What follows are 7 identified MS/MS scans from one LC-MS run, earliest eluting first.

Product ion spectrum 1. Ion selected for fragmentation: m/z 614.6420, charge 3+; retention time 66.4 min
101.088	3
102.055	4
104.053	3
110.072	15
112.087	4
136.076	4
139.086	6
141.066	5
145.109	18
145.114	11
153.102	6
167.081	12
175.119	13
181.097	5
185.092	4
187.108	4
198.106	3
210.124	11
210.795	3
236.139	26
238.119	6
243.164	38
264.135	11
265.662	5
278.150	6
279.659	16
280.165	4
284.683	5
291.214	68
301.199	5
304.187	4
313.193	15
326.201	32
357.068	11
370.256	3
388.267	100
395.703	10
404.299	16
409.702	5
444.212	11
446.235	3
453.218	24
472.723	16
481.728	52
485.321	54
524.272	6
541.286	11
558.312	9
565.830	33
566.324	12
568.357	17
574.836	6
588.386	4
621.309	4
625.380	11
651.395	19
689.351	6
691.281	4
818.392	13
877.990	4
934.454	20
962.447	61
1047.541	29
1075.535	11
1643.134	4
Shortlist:
#1 [iTRAQ4plex]-RQEMESGITT[Phospho]PPK[iTRAQ4plex] (0.99)
Source protein: Neurofibromin (Nf1, Q04690)
Observed mass: 1840.904 Da
Residues the ladder does not order: R1-E3, T9-T10
What each peak is:
mz,ion
102.055,E immonium
104.053,M immonium
112.087,R-NH3 immonium
145.109,intact tag
243.164,y_3++
279.659,b_3++
284.683,y_4-H3PO4++
291.214,y_1+
370.256,y_2-H2O+
388.267,y_2+
409.702,b_5++
444.212,b_6-H2O++
453.218,b_6++
472.723,b_7-H2O++
481.728,b_7++
485.321,y_3+
541.286,b_3-NH3+
558.312,b_3+
568.357,y_4-H3PO4+
689.351,b_4+
818.392,b_5+
934.454,a_7+
962.447,b_7+
1047.541,a_8+
1075.535,b_8+

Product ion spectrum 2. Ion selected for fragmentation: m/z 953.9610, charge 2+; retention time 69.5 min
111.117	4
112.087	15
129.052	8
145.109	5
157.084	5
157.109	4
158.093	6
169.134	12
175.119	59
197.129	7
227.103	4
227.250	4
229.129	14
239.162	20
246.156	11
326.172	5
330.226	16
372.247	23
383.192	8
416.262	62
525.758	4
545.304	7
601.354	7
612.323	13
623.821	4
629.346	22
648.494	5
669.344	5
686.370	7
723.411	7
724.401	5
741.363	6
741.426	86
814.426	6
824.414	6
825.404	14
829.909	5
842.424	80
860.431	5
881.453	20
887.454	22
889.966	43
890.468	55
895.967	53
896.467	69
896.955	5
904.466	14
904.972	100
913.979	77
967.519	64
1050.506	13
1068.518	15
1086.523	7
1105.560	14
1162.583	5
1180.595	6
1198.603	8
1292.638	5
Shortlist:
#1 [iTRAQ4plex]-ARQEGSS[Phospho]PEPVEGLAR (0.95)
Source protein: Bcl-2-binding component 3 (Bbc3, Q99ML1)
Observed mass: 1905.907 Da
Residues the ladder does not order: A1-R2, Q3-E4, S6-S7, P8-E9, P10-V11, G13-L14
What each peak is:
mz,ion
112.087,R-NH3 immonium
145.109,intact tag
157.109,y_1-H2O+
158.093,y_1-NH3+
169.134,internal PV-CO
175.119,y_1+
197.129,internal PV
227.103,internal PE
229.129,y_2-NH3+
246.156,y_2+
326.172,internal EPV
372.247,b_2+
383.192,internal PVEG
416.262,y_4+
545.304,y_5+
601.354,a_4+
612.323,b_4-NH3+
629.346,b_4+
669.344,b_5-NH3+
686.370,b_5+
723.411,y_7-H2O+
724.401,y_7-NH3+
741.426,y_7+
842.424,b_7-H3PO4+
904.972,p-H3PO4++
967.519,y_9+
1068.518,b_9-H3PO4+
1180.595,y_12-H3PO4+

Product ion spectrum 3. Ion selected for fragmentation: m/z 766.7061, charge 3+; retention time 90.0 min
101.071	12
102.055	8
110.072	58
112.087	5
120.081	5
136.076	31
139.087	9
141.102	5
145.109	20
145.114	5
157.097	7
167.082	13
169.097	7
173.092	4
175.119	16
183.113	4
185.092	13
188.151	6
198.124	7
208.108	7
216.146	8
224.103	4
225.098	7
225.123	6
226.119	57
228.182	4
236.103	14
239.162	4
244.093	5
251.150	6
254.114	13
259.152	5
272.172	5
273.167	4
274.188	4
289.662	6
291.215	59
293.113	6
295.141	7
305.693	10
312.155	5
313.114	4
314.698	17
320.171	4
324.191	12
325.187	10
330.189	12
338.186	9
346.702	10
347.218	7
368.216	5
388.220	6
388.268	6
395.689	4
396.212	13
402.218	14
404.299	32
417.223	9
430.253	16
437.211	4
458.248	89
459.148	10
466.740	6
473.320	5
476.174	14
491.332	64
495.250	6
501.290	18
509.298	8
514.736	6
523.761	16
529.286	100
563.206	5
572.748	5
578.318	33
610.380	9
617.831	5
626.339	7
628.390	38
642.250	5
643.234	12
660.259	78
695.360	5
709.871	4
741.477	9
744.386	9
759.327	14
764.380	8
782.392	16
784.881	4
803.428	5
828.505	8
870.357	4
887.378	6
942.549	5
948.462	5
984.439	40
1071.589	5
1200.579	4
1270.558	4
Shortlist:
#1 [iTRAQ4plex]-AGGQAPSS[Phospho]PSYENSLHSLK[iTRAQ4plex] (0.90)
#2 [iTRAQ4plex]-AGGQAPS[Phospho]SPSYENSLHSLK[iTRAQ4plex] (0.05)
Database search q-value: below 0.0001
Source protein: Transcription factor 12 (Tcf12, Q61286)
Observed mass: 2297.096 Da
Residues the ladder does not order: S7-S8, P9-S10
What each peak is under the best match:
mz,ion
101.071,Q immonium
102.055,E immonium
110.072,H immonium
136.076,Y immonium
141.102,internal AP-CO
145.109,intact tag
157.097,internal PS-CO
167.082,internal PS-H2O
169.097,internal AP
185.092,internal PS
188.151,a_1+
216.146,b_1+
225.098,internal HS
244.093,internal EN
251.150,internal LH
273.167,b_2+
274.188,y_1-NH3+
291.215,y_1+
293.113,internal YE
305.693,y_4-H2O++
314.698,y_4++
330.189,b_3+
404.299,y_2+
430.253,a_4+
458.248,b_4+
473.320,y_3-H2O+
491.332,y_3+
501.290,a_5+
529.286,b_5+
610.380,y_4-H2O+
617.831,y_9++
626.339,b_6+
628.390,y_4+
695.360,b_7-H2O+
709.871,y_11++
741.477,y_5+
744.386,y_12-H3PO4++
782.392,b_8-H3PO4+
828.505,y_6+
942.549,y_7+
1071.589,y_8+

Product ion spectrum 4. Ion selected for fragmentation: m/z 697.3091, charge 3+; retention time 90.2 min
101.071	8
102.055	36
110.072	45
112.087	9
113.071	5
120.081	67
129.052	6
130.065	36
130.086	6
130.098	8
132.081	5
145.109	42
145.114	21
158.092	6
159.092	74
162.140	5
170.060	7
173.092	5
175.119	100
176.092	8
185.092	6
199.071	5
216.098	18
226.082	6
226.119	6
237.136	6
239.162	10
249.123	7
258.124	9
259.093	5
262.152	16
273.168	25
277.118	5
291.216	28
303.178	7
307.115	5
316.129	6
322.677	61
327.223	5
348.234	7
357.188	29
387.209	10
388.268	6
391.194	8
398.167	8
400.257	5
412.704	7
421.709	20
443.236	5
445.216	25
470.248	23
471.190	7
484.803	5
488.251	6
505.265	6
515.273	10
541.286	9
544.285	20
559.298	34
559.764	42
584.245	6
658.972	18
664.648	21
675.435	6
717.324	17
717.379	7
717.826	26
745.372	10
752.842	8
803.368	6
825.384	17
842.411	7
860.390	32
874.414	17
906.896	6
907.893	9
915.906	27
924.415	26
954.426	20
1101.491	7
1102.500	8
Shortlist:
#1 [iTRAQ4plex]-QNTAWEFEES[Phospho]PRSER (0.99)
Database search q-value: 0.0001
Source protein: Trinucleotide repeat-containing gene 6C protein (Tnrc6c, Q3UHC0)
Observed mass: 2088.905 Da
Residues the ladder does not order: F7-S10, P11-R12, S13-E14
What each peak is:
mz,ion
101.071,Q immonium
102.055,E immonium
112.087,R-NH3 immonium
120.081,F immonium
145.109,intact tag
158.092,y_1-NH3+
159.092,W immonium
173.092,internal TA
175.119,y_1+
216.098,internal NT
249.123,internal EF-CO
258.124,internal AW
259.093,internal EE
273.168,b_1+
277.118,internal EF
316.129,internal WE
322.677,y_5++
357.188,y_6-H3PO4++
387.209,b_2+
391.194,y_3+
421.709,y_7-H3PO4++
470.248,b_3-H2O+
488.251,b_3+
541.286,b_4-H2O+
559.298,b_4+
559.764,y_9-H3PO4++
664.648,p-H3PO4+++
717.324,y_11-H3PO4++
717.379,a_5+
717.826,y_11-H3PO4++ iso1
745.372,b_5+
752.842,y_12-H3PO4++
803.368,y_13-H3PO4++
842.411,y_7-H3PO4+
860.390,y_14-H3PO4++
874.414,b_6+

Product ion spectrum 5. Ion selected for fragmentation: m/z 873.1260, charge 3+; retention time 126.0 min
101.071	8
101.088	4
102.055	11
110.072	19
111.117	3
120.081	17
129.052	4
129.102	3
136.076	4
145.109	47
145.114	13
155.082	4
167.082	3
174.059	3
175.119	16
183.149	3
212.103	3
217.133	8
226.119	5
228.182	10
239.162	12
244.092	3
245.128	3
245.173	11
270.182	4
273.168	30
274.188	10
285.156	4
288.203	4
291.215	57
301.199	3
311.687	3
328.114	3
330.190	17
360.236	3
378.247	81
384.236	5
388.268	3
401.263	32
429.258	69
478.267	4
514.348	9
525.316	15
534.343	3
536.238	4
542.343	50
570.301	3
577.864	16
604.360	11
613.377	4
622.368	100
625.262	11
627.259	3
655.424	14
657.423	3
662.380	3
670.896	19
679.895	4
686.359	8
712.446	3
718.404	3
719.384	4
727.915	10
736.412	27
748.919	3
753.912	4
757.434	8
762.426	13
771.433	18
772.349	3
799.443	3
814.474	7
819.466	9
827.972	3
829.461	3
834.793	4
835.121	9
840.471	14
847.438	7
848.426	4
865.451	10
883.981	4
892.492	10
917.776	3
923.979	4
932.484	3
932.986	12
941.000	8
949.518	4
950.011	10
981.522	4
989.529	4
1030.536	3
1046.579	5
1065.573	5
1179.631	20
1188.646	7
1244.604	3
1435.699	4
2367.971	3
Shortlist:
#1 [iTRAQ4plex]-QGVLLGT[Phospho]K[iTRAQ4plex]SADNSLENPFSK[iTRAQ4plex] (0.85)
#2 [iTRAQ4plex]-QGVLLGTK[iTRAQ4plex]S[Phospho]ADNSLENPFSK[iTRAQ4plex] (0.15)
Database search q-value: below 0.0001
Source protein: Disabled homolog 2 (Dab2, P98078)
Observed mass: 2616.356 Da
Residues the ladder does not order: T7-N12, S13-L14
What each peak is under the best match:
mz,ion
101.071,Q immonium
102.055,E immonium
120.081,F immonium
145.109,intact tag
212.103,internal NP
217.133,internal PF-CO
244.092,internal EN
245.128,internal PF
245.173,a_1+
270.182,internal GVL
273.168,b_1+
274.188,y_1-NH3+
291.215,y_1+
311.687,y_4++
330.190,b_2+
360.236,y_2-H2O+
378.247,y_2+
401.263,a_3+
429.258,b_3+
514.348,a_4+
525.316,y_3+
534.343,b_8-H3PO4++
542.343,b_4+
577.864,b_9-H3PO4++
604.360,y_4-H2O+
613.377,b_10-H3PO4++
622.368,y_4+
655.424,b_5+
670.896,b_11-H3PO4++
712.446,b_6+
718.404,y_5-H2O+
719.384,y_5-NH3+
727.915,b_12-H3PO4++
736.412,y_5+
771.433,b_13-H3PO4++
827.972,b_14-H3PO4++
840.471,p-H3PO4+++
847.438,y_6-H2O+
848.426,y_6-NH3+
865.451,y_6+
892.492,b_15-H3PO4++
932.484,b_15-H2O++
949.518,b_16-H3PO4++
989.529,y_16-H3PO4++
1065.573,y_8+
1435.699,y_12-NH3+

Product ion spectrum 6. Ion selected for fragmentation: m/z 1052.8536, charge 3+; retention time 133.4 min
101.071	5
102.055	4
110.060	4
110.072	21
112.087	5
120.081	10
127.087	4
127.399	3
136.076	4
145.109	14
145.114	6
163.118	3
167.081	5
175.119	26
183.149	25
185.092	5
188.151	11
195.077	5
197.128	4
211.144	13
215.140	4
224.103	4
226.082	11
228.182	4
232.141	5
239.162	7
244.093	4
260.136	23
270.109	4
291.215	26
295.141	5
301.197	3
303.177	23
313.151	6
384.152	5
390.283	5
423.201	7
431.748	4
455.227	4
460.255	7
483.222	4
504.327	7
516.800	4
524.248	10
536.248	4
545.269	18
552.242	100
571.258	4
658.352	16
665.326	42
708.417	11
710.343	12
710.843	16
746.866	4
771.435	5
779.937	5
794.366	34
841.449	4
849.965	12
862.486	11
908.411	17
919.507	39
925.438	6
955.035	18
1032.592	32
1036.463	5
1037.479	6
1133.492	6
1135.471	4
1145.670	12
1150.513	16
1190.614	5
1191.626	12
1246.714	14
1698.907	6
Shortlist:
#1 [iTRAQ4plex]-DYEIENQNPLAS[Phospho]PTNTLLGSAK[iTRAQ4plex]EQR (0.98)
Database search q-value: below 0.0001
Source protein: FMR1-interacting protein NUFIP2 (Nufip2, Q5F2E7)
Observed mass: 3155.539 Da
Residues the ladder does not order: P9-S12, P13-N15, S20-E23
What each peak is:
mz,ion
101.071,Q immonium
102.055,E immonium
112.087,R-NH3 immonium
136.076,Y immonium
145.109,intact tag
175.119,y_1+
183.149,internal PL-CO
197.128,internal TL-H2O
211.144,internal PL
215.140,internal TL
226.082,internal EN-H2O
232.141,a_1+
244.093,internal EN
260.136,b_1+
295.141,internal PTN-H2O
303.177,y_2+
313.151,internal PTN
423.201,b_2+
431.748,y_6++
460.255,y_7++
516.800,y_8++
524.248,a_3+
552.242,b_3+
665.326,b_4+
779.937,y_13++
794.366,b_5+
849.965,y_15-H3PO4++
862.486,y_6+
908.411,b_6+
919.507,y_7+
955.035,y_17-H3PO4++
1032.592,y_8+
1036.463,b_7+
1133.492,b_8-NH3+
1145.670,y_9+
1150.513,b_8+
1246.714,y_10+

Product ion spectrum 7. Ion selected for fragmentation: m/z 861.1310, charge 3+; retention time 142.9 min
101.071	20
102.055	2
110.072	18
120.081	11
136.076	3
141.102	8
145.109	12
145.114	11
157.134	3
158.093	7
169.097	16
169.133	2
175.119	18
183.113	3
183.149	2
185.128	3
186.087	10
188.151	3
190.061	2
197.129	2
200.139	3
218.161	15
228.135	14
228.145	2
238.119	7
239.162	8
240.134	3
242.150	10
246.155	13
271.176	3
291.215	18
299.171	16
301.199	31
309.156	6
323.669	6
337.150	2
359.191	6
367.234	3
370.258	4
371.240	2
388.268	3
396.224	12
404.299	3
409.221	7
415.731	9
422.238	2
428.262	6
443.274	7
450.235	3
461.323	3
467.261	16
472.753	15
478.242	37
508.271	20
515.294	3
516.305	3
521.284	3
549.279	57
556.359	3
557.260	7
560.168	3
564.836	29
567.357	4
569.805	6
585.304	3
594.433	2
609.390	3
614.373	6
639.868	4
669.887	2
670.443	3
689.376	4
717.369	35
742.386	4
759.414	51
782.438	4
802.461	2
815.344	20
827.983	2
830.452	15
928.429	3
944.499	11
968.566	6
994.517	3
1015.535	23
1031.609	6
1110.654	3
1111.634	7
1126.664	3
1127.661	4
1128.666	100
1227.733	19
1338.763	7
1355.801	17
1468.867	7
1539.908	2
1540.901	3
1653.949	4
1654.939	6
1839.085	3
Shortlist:
#1 [iTRAQ4plex]-TYS[Phospho]APAINAIQVPK[iTRAQ4plex]PFSGPVR (0.99)
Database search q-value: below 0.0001
Source protein: Oxysterol-binding protein-related protein 3 (Osbpl3, Q9DBS9)
Observed mass: 2580.371 Da
Residues the ladder does not order: S3-A6, P15-F16, P19-V20
What each peak is:
mz,ion
101.071,Q immonium
120.081,F immonium
136.076,Y immonium
141.102,internal AP-CO
145.109,intact tag
157.134,internal AI-CO
158.093,y_1-NH3+
169.097,internal AP
169.133,internal VP-CO
175.119,y_1+
185.128,internal AI
186.087,internal NA
197.129,internal VP
200.139,internal IN-CO
218.161,a_1+
228.135,internal IN
240.134,internal APA
242.150,internal IQ
246.155,b_1+
299.171,internal AIN
370.258,internal PK[iTRAQ4plex]
371.240,y_3+
396.224,internal PAIN
409.221,b_2+
428.262,y_4+
467.261,internal PAINA
478.242,b_3-H3PO4+
515.294,y_5+
516.305,y_8++
549.279,b_4-H3PO4+
564.836,y_9++
585.304,internal PFSGPV
614.373,y_10++
669.887,y_11-NH3++
717.369,b_6-H3PO4+
742.386,y_7-NH3+
759.414,y_7+
815.344,b_6+
830.452,b_7-H3PO4+
928.429,b_7+
944.499,b_8-H3PO4+
1015.535,b_9-H3PO4+
1031.609,y_8+
1110.654,y_9-H2O+
1111.634,y_9-NH3+
1128.666,y_9+
1227.733,y_10+
1338.763,y_11-NH3+
1355.801,y_11+
1468.867,y_12+
1539.908,y_13+
1540.901,y_13+ iso1
1653.949,y_14+
1654.939,y_14+ iso1

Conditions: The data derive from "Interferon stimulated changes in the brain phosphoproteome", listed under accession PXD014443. The sample was prepared from Mus musculus. Urea/thiourea lysis, reduction/alkylation, trypsin digestion, 4-plex iTRAQ labelling, phosphopeptide enrichment into single, multi and non-phosphorylated pools, offline HILIC fractionation (10 fractions), DDA on Q Exactive Plus. Conditions of this sample: material: primary astrocytes; extract: singly phosphorylated peptides; fraction: 2. Enzyme used for proteolysis: trypsin.